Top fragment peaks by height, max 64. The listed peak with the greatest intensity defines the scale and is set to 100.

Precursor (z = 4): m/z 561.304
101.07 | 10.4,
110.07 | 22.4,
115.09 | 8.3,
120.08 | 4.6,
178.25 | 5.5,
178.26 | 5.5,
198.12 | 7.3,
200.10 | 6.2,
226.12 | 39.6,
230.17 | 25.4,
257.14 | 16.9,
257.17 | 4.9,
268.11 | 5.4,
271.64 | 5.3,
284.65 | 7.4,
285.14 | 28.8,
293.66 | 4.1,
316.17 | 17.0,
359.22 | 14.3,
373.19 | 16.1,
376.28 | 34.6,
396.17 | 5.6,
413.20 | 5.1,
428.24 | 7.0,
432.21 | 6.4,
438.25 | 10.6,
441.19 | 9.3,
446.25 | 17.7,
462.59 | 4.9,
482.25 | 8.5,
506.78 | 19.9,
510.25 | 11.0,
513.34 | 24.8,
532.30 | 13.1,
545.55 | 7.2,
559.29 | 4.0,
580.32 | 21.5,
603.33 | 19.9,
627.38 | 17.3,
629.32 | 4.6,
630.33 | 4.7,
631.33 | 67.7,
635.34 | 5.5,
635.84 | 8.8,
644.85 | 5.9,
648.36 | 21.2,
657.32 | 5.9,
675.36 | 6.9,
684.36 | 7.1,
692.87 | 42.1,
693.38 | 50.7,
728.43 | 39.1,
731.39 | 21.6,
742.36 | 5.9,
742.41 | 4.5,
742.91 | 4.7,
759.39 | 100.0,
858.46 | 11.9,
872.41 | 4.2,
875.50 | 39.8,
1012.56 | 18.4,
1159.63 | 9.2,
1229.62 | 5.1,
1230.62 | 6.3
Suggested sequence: [TMT6plex]-ESNAQVPQFHFTNHK[TMT6plex]
Match confidence: 99%
Mods: a TMT 6/10/11-plex tag on the N-terminus and a TMT 6/10/11-plex tag on K15 | Molecular formula: C95[13C]8H154N26[15N]2O28 | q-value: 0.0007 | Protein: DUF3231 family protein (Dhaf_1434, B8FNW3) | Protein positions: 83-97 | Species: Desulfitobacterium hafniense | Observed mass: 2241.187 Da | Residues whose order the peaks leave open: N3-A4, P7-Q8
Interpreted peaks: 101.07 is imm. Q; 110.07 is imm. H; 120.08 is imm. F; 198.12 is int PQ-CO; 200.10 is int AQ; 226.12 is int PQ; 230.17 is intact tag; 257.14 is int FH-CO; 257.17 is y2++; 285.14 is int FH; 359.22 is b1; 373.19 is int PQF; 376.28 is y1; 413.20 is int QFH; 428.24 is b2-H2O; 432.21 is int FHF; 438.25 is y5++; 446.25 is b2; 506.78 is y6++; 510.25 is int PQFH; 513.34 is y2; 532.30 is a3; 580.32 is y7++; 603.33 is a4; 627.38 is y3; 631.33 is b4; 635.34 is y8-H2O++; 635.84 is y8-NH3++; 657.32 is int PQFHF; 684.36 is y9-NH3++; 692.87 is y9++; 693.38 is y9++ isotope; 728.43 is y4; 731.39 is a5; 742.36 is b5-NH3; 742.41 is y10++; 742.91 is y10++ isotope; 759.39 is b5; 858.46 is b6; 875.50 is y5; 1012.56 is y6; 1159.63 is y7

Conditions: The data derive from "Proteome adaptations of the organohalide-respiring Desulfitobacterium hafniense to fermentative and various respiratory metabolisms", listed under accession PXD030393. Species of origin: Desulfitobacterium hafniense DCB-2. The sample: strain: DCB-2; material: cells; extract: OFF-Gel peptide fraction; fraction: 10. Protein cleavage by trypsin. How were the spectra acquired? On Orbitrap Fusion Lumos, using HCD.